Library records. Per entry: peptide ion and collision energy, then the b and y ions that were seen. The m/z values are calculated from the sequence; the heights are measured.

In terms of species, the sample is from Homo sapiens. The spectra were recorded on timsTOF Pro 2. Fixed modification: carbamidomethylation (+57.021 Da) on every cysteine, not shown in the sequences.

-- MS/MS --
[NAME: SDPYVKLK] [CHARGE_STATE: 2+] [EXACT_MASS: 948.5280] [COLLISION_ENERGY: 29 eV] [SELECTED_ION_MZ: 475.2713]
"No.","MZ","RelativeIntensity","label"
"1","260.197","47","y2"
"2","388.292","36","y3"
"3","487.360","49","y4"
"4","562.251","29","b5"
"5","650.424","100","y5"
"6","690.346","21","b6"
"7","747.476","68","y6"

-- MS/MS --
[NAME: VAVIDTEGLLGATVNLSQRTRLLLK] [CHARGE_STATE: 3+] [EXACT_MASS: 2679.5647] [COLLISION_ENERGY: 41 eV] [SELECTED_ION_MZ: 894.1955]
"No.","MZ","RelativeIntensity","label"
"1","270.181","62","b3"
"2","599.340","57","b6"
"3","728.383","37","b7"
"4","785.404","58","b8"
"5","835.507","72","y15(2+)"
"6","892.049","100","y16(2+)"
"7","977.102","60","y18(2+)"
"8","1092.147","77","y20(2+)"
"9","1149.661","37","y21(2+)"
"10","1206.203","67","y22(2+)"
"11","1291.255","63","y24(2+)"

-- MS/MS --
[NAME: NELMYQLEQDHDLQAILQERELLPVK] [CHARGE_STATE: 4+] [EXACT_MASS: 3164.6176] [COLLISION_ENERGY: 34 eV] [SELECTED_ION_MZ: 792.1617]
"No.","MZ","RelativeIntensity","label"
"1","244.093","39","b2"
"2","343.234","42","y3"
"3","357.177","100","b3"
"4","488.217","31","b4"
"5","768.959","38","y13(2+)"
"6","883.015","33","y15(2+)"
"7","1073.087","13","y18(2+)"
"8","1137.608","22","y19(2+)"
"9","1194.150","30","y20(2+)"
"10","1339.711","34","y22(2+)"
"11","1355.661","20","b22(2+)"

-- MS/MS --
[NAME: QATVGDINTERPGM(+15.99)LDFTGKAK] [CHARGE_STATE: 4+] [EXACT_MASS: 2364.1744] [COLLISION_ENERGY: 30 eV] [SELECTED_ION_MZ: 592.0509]
"No.","MZ","RelativeIntensity","label"
"1","301.151","63","b3"
"2","326.195","100","y6(2+)"
"3","346.245","88","y3"
"4","403.266","42","y4"
"5","504.314","55","y5"
"6","572.267","73","b6"
"7","590.805","94","y11(2+)"
"8","593.297","90","b11(2+)"
"9","651.382","40","y6"
"10","668.856","64","y12(2+)"
"11","685.352","37","b7"
"12","733.377","97","y13(2+)"
"13","743.851","55","b14(2+)"
"14","766.409","77","y7"
"15","783.901","70","y14(2+)"
"16","799.394","52","b8"
"17","800.393","31","b15(2+)"
"18","840.922","78","y15(2+)"
"19","879.493","17","y8"
"20","897.464","73","y16(2+)"
"21","900.442","52","b9"
"22","954.978","42","y17(2+)"
"23","983.489","32","y18(2+)"
"24","1180.603","22","y11"

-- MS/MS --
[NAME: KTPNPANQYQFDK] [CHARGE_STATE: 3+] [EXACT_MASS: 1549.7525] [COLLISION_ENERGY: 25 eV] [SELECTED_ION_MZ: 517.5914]
"No.","MZ","RelativeIntensity","label"
"1","305.171","48","b6(2+)"
"2","327.203","36","b3"
"3","409.208","53","y3"
"4","414.698","11","y6(2+)"
"5","426.222","54","b8(2+)"
"6","441.246","100","b4"
"7","471.719","56","y7(2+)"
"8","507.754","8","b9(2+)"
"9","537.267","56","y4"
"10","538.298","31","b5"
"11","555.764","43","y9(2+)"
"12","609.336","43","b6"
"13","645.317","54","b11(2+)"
"14","661.312","62","y11(2+)"
"15","700.330","31","y5"
"16","711.836","32","y12(2+)"
"17","723.378","45","b7"
"18","828.389","61","y6"
"19","851.437","31","b8"
"20","942.432","45","y7"
"21","1014.500","23","b9"
"22","1110.521","48","y9"

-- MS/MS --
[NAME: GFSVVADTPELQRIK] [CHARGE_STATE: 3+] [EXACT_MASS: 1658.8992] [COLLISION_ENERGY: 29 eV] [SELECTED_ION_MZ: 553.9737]
"No.","MZ","RelativeIntensity","label"
"1","292.129","38","b3"
"2","329.224","11","y5(2+)"
"3","416.298","41","y3"
"4","442.272","50","y7(2+)"
"5","492.795","38","y8(2+)"
"6","544.357","28","y4"
"7","550.309","53","y9(2+)"
"8","585.828","100","y10(2+)"
"9","635.362","95","y11(2+)"
"10","657.441","26","y5"
"11","684.896","34","y12(2+)"
"12","728.412","57","y13(2+)"
"13","786.483","18","y6"
"14","883.536","66","y7"
"15","984.584","26","y8"
"16","1099.611","16","y9"
"17","1170.648","7","y10"
"18","1269.716","33","y11"

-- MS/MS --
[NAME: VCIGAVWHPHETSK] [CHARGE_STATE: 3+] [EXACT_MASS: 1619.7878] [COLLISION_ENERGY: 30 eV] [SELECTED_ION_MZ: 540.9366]
"No.","MZ","RelativeIntensity","label"
"1","260.106","39","b2"
"2","335.193","25","y3"
"3","430.212","8","b4"
"4","501.249","22","b5"
"5","511.246","57","y8(2+)"
"6","596.299","100","y10(2+)"
"7","601.294","40","y5"
"8","624.810","36","y11(2+)"
"9","681.352","52","y12(2+)"
"10","698.347","66","y6"
"11","761.367","29","y13(2+)"
"12","835.406","27","y7"
"13","1021.485","17","y8"
"14","1120.553","30","y9"
"15","1191.591","17","y10"
"16","1248.612","19","y11"

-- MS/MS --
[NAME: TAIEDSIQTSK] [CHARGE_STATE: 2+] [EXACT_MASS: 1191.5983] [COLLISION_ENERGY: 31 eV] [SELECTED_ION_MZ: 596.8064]
"No.","MZ","RelativeIntensity","label"
"1","234.145","53","y2"
"2","286.176","74","b3"
"3","335.193","73","y3"
"4","463.251","79","y4"
"5","617.278","40","b6"
"6","663.367","94","y6"
"7","778.394","88","y7"
"8","858.420","66","b8"
"9","907.437","83","y8"
"10","1020.521","100","y9"
"11","1091.558","34","y10"

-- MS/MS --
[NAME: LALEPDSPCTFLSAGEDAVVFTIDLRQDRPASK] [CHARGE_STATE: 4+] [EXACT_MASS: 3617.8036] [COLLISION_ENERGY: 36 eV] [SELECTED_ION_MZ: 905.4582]
"No.","MZ","RelativeIntensity","label"
"1","298.213","89","b3"
"2","427.255","69","b4"
"3","558.336","39","y5"
"4","639.335","28","b6"
"5","726.367","48","b7"
"6","773.920","42","y13(2+)"
"7","823.420","52","b8"
"8","823.455","47","y14(2+)"
"9","872.989","43","y15(2+)"
"10","908.507","35","y16(2+)"
"11","966.021","47","y17(2+)"
"12","983.450","35","b9"
"13","1030.542","38","y18(2+)"
"14","1059.053","100","y19(2+)"
"15","1084.498","41","b10"
"16","1094.572","44","y20(2+)"
"17","1138.088","41","y21(2+)"
"18","1194.630","42","y22(2+)"
"19","1231.566","43","b11"
"20","1268.164","29","y23(2+)"
"21","1344.650","8","b12"
"22","1398.703","45","y25(2+)"
"23","1431.682","4","b13"
"24","1559.741","27","b15"

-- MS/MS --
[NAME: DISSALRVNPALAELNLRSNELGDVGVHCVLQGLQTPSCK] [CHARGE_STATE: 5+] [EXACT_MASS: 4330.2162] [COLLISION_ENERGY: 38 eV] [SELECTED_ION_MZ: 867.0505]
"No.","MZ","RelativeIntensity","label"
"1","229.118","54","b2"
"2","307.143","50","y2"
"3","394.175","39","y3"
"4","474.219","52","b5"
"5","478.762","83","b9(2+)"
"6","491.228","20","y4"
"7","509.753","69","y9(2+)"
"8","527.288","87","b10(2+)"
"9","562.807","98","b11(2+)"
"10","566.295","51","y10(2+)"
"11","592.276","53","y5"
"12","619.349","78","b12(2+)"
"13","654.867","55","b13(2+)"
"14","719.388","56","b14(2+)"
"15","720.334","100","y6"
"16","764.374","57","y13(2+)"
"17","775.930","40","b15(2+)"
"18","833.419","16","y7"
"19","890.440","17","y8"
"20","891.953","61","y16(2+)"
"21","956.516","40","b9"
"22","977.977","44","y18(2+)"
"23","1018.499","48","y9"
"24","1034.519","55","y19(2+)"
"25","1068.082","45","b20(2+)"
"26","1124.606","40","b11"
"27","1131.583","37","y10"
"28","1132.603","57","b21(2+)"
"29","1237.690","15","b12"
"30","1277.629","25","y23(2+)"
"31","1308.727","13","b13"
"32","1437.770","17","b14"

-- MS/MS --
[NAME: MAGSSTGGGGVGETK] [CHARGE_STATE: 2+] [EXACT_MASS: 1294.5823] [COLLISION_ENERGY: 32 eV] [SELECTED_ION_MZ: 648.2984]
"No.","MZ","RelativeIntensity","label"
"1","347.138","100","b4"
"2","647.336","85","y7"
"3","649.261","86","b8"
"4","949.458","86","y11"
"5","1093.512","78","y13"
"6","1164.549","10","y14"